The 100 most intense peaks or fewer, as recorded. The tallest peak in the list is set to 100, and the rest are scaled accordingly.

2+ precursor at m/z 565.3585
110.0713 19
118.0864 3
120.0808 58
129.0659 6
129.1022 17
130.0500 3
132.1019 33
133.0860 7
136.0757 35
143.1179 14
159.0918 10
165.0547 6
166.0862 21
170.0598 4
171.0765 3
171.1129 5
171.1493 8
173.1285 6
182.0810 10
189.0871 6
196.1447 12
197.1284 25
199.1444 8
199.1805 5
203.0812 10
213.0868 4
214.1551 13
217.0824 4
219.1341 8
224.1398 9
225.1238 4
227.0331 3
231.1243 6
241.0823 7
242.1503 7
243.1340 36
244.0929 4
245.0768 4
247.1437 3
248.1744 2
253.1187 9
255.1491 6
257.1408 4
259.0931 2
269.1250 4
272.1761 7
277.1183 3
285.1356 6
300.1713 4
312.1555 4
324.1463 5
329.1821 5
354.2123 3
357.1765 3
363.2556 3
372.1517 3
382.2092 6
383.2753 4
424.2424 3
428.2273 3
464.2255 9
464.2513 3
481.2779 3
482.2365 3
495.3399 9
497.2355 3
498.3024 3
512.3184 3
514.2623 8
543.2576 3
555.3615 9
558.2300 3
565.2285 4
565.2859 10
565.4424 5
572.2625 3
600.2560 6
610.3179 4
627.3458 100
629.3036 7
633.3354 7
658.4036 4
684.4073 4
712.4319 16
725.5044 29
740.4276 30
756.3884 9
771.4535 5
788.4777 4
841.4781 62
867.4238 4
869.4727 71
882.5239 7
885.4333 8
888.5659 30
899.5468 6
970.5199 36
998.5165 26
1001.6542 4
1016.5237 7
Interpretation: QLYPRLKVL, secure
PTMs: none; Formula: C54H92N14O12; Theoretical neutral mass: 1128.7019 Da; Intensity explained: 17%; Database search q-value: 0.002; Precursor neutral mass: 1128.702 Da
Peak annotations:
136.0757  imm(Y)
132.1019  y1
888.5659  y7
725.5044  y6
214.1551  a2
224.1398  b2-H2O
882.5239  b7-NH3
242.1503  b2
899.5468  b7
771.4535  b6
225.1238  b2-NH3
1001.6542  y8
363.2556  y6++

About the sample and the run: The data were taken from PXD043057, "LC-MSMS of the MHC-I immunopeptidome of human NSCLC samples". Sampled organism(s): Homo sapiens. The sample: material: lung tumor tissue; clinical group: non-small cell lung carcinoma; extract: MHC class I immunoprecipitation (W6/32), eluted peptides. There was no protease digestion in this experiment. The instrument was orbitrap.